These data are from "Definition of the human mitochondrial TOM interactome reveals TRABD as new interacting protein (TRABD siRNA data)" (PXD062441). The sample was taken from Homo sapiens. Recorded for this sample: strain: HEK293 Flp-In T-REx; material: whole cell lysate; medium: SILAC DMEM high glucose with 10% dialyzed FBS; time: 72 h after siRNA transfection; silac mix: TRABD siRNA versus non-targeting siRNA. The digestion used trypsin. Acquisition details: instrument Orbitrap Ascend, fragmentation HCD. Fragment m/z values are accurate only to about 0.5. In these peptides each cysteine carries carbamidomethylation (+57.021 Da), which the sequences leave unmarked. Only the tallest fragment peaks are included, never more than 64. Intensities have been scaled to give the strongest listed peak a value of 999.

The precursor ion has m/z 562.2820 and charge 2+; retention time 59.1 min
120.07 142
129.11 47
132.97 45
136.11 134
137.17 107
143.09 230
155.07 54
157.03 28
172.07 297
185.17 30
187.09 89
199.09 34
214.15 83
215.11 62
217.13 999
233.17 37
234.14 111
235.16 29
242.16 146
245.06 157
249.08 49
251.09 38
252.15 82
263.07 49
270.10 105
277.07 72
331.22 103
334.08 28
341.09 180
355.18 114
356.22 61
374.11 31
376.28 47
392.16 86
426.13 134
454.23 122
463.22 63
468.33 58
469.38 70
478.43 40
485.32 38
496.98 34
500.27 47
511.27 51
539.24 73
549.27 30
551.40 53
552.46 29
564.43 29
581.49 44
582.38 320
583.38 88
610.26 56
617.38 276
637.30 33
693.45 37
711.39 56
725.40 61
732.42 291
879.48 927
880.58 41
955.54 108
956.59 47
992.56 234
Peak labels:
120.07,imm(F)
136.11,imm(Y)
155.07,y(1)
217.13,a(2)
245.06,b(2)
252.15,y(2)-H2O
270.10,y(2)
341.09,y(3)
374.11,b(3)-H2O
392.16,b(3)
454.23,y(4)
617.38,y(5)
732.42,y(6)
879.48,y(7)
880.58,y(7) iso1
992.56,y(8)
Peptide candidates:
  MLFDYLADK(+8) 99%
PTMs: a heavy SILAC label on K9 | Calculated mass: 1122.5511 Da | Intensity explained: 52% | Taxon: Homo sapiens | Precursor neutral mass: 1122.549 Da | Order not fixed by the main ion series: none